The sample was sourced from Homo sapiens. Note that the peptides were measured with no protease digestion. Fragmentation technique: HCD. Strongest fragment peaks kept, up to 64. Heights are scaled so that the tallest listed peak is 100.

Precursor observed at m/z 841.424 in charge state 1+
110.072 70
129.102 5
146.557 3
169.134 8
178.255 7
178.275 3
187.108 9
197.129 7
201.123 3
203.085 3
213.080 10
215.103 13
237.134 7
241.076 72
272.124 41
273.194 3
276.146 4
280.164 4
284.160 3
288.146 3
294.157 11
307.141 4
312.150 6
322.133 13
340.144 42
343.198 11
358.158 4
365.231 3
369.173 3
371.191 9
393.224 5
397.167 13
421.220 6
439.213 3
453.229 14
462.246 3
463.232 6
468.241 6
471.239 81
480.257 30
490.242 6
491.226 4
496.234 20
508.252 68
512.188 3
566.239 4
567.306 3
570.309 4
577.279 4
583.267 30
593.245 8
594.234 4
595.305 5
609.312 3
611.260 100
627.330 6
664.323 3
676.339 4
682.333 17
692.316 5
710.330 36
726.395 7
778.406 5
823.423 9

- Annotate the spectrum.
  y(4) = 471.239, y(5) = 570.309, y(6) = 627.330, y(7) = 726.395, b(2) = 215.103, b(3) = 272.124, b(4) = 371.191, b(5) = 508.252, b(6) = 611.260, b(7) = 710.330, y(4)-H2O = 453.229, b(5)-H2O = 490.242, b(6)-H2O = 593.245, b(7)-H2O = 692.316, a(2) = 187.108, a(4) = 343.198, a(5) = 480.257, a(6) = 583.267, a(7) = 682.333, int. CV = 203.085, int. HC-CO = 213.080, int. VH = 237.134, int. HC = 241.076, int. GVH = 294.157, int. VHC = 340.144, int. VGVH = 393.224, int. GVHC = 397.167, int. VHCV = 439.213, imm(H) = 110.072

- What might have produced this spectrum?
  DVGVHCVL (prob. 0.99)

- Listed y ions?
  y4, y5, y6 and y7.

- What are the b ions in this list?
  b2, b3, b4, b5, b6 and b7.